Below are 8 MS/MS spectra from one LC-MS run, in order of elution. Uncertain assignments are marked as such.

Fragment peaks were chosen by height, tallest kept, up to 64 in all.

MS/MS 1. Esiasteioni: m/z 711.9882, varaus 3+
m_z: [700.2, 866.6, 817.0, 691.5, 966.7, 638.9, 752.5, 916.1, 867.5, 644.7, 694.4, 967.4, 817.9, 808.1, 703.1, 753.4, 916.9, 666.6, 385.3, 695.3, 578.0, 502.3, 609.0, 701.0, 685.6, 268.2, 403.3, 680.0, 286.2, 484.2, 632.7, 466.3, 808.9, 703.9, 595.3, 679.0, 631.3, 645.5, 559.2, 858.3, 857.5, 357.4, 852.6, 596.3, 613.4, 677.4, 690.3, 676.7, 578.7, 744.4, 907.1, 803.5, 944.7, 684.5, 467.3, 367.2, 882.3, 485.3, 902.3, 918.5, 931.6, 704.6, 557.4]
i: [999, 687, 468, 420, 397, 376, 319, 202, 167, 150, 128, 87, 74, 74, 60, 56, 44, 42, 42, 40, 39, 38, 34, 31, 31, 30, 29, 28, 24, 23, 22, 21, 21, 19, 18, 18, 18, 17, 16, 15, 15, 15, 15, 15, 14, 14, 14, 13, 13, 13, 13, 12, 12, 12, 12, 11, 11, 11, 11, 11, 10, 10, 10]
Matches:
  TTTVVEN(+0.98)GDVSHESQESSAR	0.90
Taxon: Magallana gigas
Order not shown by the fragments: V10-R20
Explained peaks: {"y16²⁺": 866.6, "y15²⁺": 817.0, "y18²⁺": 966.7, "y14²⁺": 752.5, "y17²⁺": 916.1, "y18³⁺": 644.7, "y13²⁺": 694.4, "y12²⁺": 666.6, "b4-H2O": 385.3, "b5": 502.3, "y11²⁺": 609.0, "b4": 403.3, "b3-H2O": 286.2, "b5-H2O": 484.2}

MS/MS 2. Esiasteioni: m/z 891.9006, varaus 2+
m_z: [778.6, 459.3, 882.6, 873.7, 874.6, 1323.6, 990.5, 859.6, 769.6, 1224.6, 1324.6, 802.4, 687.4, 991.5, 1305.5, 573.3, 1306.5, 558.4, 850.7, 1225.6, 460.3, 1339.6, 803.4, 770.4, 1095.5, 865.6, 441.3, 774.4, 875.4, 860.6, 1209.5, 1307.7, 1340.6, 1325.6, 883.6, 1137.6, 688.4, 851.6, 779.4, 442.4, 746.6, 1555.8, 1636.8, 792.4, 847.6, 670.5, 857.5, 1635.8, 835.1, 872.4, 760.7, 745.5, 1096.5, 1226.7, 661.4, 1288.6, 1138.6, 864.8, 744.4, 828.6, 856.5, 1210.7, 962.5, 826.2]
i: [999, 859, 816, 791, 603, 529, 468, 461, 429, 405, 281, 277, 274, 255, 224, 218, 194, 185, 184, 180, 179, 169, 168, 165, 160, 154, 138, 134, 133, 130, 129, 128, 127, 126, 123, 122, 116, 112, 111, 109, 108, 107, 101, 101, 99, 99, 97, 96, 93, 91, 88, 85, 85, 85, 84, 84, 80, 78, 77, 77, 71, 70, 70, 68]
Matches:
  LLSEDSM(+15.99)TSDNNPTNK selected as M+1	0.99
Order not shown by the fragments: S3-E4, T8-S9, P13-N15
Explained peaks: {"y14²⁺": 778.6, "y4": 459.3, "precursor-H2O²⁺": 882.6, "b12": 1323.6, "y9": 990.5, "y14-H2O²⁺": 769.6, "y11": 1224.6, "b12 13C": 1324.6, "y7": 802.4, "y6": 687.4, "y9 13C": 991.5, "b12-H2O": 1305.5, "y5": 573.3, "b5": 558.4, "y11 13C": 1225.6, "y4 13C": 460.3, "y12": 1339.6, "y7 13C": 803.4, "b10": 1095.5, "y4-H2O": 441.3, "b7-H2O": 774.4, "b11": 1209.5, "y12 13C": 1340.6, "y10": 1137.6, "y6 13C": 688.4, "y14": 1555.8, "b15 13C": 1636.8, "b7": 792.4, "y12²⁺": 670.5, "b15": 1635.8, "y15²⁺": 835.1, "y8-NH3": 872.4, "b10 13C": 1096.5, "y10 13C": 1138.6, "b11 13C": 1210.7, "b9-H2O": 962.5, "y15-H2O²⁺": 826.2}

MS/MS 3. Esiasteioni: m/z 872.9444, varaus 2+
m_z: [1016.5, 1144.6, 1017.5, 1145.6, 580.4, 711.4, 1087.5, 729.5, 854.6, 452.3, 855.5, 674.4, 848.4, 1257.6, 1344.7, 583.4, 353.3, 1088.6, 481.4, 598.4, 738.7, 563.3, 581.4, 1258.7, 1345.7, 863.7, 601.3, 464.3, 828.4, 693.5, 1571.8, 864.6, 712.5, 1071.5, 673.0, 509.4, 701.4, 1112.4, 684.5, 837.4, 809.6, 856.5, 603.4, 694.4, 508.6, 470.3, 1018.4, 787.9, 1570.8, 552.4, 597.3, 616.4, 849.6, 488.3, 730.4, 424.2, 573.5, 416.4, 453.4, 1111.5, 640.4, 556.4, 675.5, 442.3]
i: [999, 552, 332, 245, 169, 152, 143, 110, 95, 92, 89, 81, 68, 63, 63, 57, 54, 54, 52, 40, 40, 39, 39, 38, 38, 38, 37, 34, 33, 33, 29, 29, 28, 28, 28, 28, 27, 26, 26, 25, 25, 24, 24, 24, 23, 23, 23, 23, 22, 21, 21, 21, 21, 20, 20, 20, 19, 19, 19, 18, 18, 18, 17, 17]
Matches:
  LGVMSIGAPAC(+71.04)GSNAAVR	0.75
Explained peaks: {"y10": 1016.5, "y12": 1144.6, "y10 13C": 1017.5, "y12 13C": 1145.6, "b8-H2O": 711.4, "y11": 1087.5, "b8": 729.5, "y7": 674.4, "y8": 848.4, "y13": 1257.6, "y14": 1344.7, "b6-H2O": 583.4, "y11 13C": 1088.6, "y13 13C": 1258.7, "y14 13C": 1345.7, "b6": 601.3, "b8-H2O 13C": 712.5, "b11": 1071.5, "y14²⁺": 673.0, "a8": 701.4, "b5-H2O": 470.3, "y16²⁺": 787.9, "b17": 1570.8, "y8 13C": 849.6, "b5": 488.3, "b8 13C": 730.4, "b7-H2O": 640.4, "y7 13C": 675.5}

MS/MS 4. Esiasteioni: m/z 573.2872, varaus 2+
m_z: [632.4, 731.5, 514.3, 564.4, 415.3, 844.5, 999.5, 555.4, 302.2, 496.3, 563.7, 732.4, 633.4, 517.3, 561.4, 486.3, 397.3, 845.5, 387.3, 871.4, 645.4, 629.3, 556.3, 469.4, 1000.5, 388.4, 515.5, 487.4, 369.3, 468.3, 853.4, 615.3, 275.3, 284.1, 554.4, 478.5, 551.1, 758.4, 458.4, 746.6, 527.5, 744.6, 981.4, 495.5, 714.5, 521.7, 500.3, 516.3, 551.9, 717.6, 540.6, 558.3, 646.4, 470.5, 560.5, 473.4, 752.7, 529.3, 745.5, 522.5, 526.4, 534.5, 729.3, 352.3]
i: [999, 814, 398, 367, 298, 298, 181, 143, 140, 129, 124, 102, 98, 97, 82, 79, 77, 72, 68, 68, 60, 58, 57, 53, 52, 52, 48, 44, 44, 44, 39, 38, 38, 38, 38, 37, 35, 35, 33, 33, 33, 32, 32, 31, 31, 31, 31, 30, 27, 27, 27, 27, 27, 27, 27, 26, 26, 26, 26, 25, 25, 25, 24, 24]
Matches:
  N(+0.98)GELVDELQK	0.99
Order not shown by the fragments: N1-E3
Explained peaks: {"y5": 632.4, "y6": 731.5, "b5": 514.3, "precursor-H2O²⁺": 564.4, "b4": 415.3, "y7": 844.5, "b9": 999.5, "b3": 302.2, "b5-H2O": 496.3, "y6 13C": 732.4, "y5 13C": 633.4, "y4": 517.3, "a5": 486.3, "b4-H2O": 397.3, "y7 13C": 845.5, "a4": 387.3, "b8": 871.4, "b6": 629.3, "b9 13C": 1000.5, "b8-H2O": 853.4, "y5-NH3": 615.3, "y2": 275.3, "b3-H2O": 284.1, "b7": 758.4, "b9-H2O": 981.4, "y6-NH3": 714.5, "y4-NH3": 500.3}

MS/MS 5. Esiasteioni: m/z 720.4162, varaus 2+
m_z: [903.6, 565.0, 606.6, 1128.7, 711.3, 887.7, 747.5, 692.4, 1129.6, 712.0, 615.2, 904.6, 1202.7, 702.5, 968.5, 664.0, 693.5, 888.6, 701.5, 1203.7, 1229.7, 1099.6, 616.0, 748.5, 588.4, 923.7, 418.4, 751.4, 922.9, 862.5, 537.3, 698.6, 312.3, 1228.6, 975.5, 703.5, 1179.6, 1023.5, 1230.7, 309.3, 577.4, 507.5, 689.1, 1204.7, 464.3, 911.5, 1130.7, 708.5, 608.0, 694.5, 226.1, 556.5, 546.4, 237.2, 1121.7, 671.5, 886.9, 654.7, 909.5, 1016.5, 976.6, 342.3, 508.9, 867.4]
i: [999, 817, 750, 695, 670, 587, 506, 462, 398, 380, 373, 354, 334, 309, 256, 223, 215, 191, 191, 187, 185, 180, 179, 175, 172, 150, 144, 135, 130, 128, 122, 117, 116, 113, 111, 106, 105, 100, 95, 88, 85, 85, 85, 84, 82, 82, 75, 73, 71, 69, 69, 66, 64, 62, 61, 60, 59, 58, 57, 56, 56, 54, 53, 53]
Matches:
  HVNLLDPNLIYK selected as M+1	0.90
Taxon: Magallana gigas
Order not shown by the fragments: H1-V2, N3-L4, P7-N8, I10-K12
Explained peaks: {"b8": 903.6, "precursor-H2O²⁺": 711.3, "y6": 747.5, "b6": 692.4, "b8 13C": 904.6, "y10": 1202.7, "b6 13C": 693.5, "y10 13C": 1203.7, "y6 13C": 748.5, "y7": 862.5, "y8": 975.5, "b5": 577.4, "b4": 464.3, "b2": 237.2, "b9": 1016.5, "y8 13C": 976.6, "b9²⁺": 508.9}

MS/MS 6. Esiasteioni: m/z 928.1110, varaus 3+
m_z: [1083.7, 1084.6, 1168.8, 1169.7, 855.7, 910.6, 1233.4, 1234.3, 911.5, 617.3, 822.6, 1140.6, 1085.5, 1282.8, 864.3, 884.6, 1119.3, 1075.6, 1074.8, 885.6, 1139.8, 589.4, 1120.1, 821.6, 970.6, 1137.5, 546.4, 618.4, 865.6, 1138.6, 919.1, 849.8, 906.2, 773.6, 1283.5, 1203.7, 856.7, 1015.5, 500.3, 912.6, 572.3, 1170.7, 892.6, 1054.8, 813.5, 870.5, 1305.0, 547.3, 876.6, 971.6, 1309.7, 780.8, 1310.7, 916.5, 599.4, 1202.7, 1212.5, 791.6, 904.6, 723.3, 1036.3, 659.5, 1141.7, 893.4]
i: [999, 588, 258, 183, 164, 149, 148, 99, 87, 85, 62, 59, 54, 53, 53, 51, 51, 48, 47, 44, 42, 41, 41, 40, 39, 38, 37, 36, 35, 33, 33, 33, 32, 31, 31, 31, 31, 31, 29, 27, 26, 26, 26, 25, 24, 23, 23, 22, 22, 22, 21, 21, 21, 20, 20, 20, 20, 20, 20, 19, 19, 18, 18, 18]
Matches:
  AFVEGLPEGLQHEC(+71.04)GEGGQNLSVGQR	0.35
  AFVEGLPEGIQHEC(+71.04)GEGGQNLSVGQR	0.35
Leucine and isoleucine cannot be told apart here.
Explained peaks, assuming the first: {"y20²⁺": 1083.7, "y22²⁺": 1168.8, "y24³⁺": 855.7, "y23²⁺": 1233.4, "b6": 617.3, "y24²⁺": 1282.8, "b21²⁺": 1119.3, "y15²⁺": 821.6, "y18²⁺": 970.6, "y5": 546.4, "b6 13C": 618.4, "y10": 1015.5, "b6-H2O": 599.4}

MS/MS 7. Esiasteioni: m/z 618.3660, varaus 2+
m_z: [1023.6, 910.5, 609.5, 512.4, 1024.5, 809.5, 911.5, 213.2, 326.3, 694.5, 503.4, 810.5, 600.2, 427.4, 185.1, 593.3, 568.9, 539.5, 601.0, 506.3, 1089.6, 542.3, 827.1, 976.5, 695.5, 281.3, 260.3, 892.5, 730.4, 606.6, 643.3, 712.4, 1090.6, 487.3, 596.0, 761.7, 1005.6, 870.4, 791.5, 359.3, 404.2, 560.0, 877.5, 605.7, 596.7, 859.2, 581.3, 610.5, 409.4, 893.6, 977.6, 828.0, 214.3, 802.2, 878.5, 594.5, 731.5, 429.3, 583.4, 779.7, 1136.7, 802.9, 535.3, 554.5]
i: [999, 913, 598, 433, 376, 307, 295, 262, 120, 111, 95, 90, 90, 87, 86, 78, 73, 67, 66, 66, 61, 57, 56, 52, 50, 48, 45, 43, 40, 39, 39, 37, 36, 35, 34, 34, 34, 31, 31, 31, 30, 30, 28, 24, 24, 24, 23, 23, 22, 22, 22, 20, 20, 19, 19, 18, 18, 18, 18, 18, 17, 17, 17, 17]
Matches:
  VLITDTSFVLK	0.99
Taxon: Magallana gigas
Order not shown by the fragments: none
Explained peaks: {"y9": 1023.6, "y8": 910.5, "precursor-H2O²⁺": 609.5, "y9²⁺": 512.4, "y9 13C": 1024.5, "y7": 809.5, "y8 13C": 911.5, "b2": 213.2, "b3": 326.3, "y6": 694.5, "y9-H2O²⁺": 503.4, "y7 13C": 810.5, "b4": 427.4, "a2": 185.1, "y5": 593.3, "y10²⁺": 568.9, "y4": 506.3, "b10": 1089.6, "b5": 542.3, "b9": 976.5, "y6 13C": 695.5, "y2": 260.3, "y8-H2O": 892.5, "b7": 730.4, "b6": 643.3, "b7-H2O": 712.4, "b10 13C": 1090.6, "y9-H2O": 1005.6, "y7-H2O": 791.5, "y3": 359.3, "b8": 877.5, "y8-H2O 13C": 893.6, "b9 13C": 977.6, "b8 13C": 878.5, "y5 13C": 594.5, "b7 13C": 731.5}

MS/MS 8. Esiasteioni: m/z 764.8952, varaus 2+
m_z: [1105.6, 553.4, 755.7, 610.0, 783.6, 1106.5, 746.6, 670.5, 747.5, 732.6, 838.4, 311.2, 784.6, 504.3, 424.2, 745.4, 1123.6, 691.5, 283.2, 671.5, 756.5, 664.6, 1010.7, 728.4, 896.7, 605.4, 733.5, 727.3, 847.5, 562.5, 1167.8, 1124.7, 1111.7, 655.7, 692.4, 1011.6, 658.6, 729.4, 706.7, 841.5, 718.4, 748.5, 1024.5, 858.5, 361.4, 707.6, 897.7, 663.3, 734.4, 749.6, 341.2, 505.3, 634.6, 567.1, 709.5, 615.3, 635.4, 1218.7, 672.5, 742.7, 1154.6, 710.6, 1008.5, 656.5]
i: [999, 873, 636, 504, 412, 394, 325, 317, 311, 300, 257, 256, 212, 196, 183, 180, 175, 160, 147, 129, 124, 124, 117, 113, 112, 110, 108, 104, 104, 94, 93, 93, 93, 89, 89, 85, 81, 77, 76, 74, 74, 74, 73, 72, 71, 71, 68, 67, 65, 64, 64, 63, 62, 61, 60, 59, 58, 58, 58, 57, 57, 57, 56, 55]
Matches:
  FYLPGLAPVTYC(+57.02)K	0.60
Explained peaks: {"y10": 1105.6, "y10²⁺": 553.4, "precursor-H2O²⁺": 755.7, "y11²⁺": 610.0, "y10 13C": 1106.5, "y5": 670.5, "y7": 838.4, "b2": 311.2, "b3": 424.2, "b6": 691.5, "a2": 283.2, "y5 13C": 671.5, "b6 13C": 692.4, "b8-H2O": 841.5, "y11": 1218.7, "y9": 1008.5}

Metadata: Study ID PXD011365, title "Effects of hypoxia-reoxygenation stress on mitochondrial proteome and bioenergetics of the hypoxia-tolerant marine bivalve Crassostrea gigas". The biological source of the sample is Magallana gigas. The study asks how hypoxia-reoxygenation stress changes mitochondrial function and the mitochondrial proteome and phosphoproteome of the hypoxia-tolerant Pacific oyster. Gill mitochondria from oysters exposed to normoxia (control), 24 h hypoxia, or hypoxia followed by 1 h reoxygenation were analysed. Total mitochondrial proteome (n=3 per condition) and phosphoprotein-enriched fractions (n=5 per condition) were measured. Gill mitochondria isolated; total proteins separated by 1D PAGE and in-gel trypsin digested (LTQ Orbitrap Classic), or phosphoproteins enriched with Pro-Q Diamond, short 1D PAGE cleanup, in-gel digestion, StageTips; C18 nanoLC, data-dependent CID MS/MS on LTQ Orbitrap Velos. Enzymatic digestion was performed using trypsin. These are CID spectra. Fragment m/z values are accurate only to about 0.5.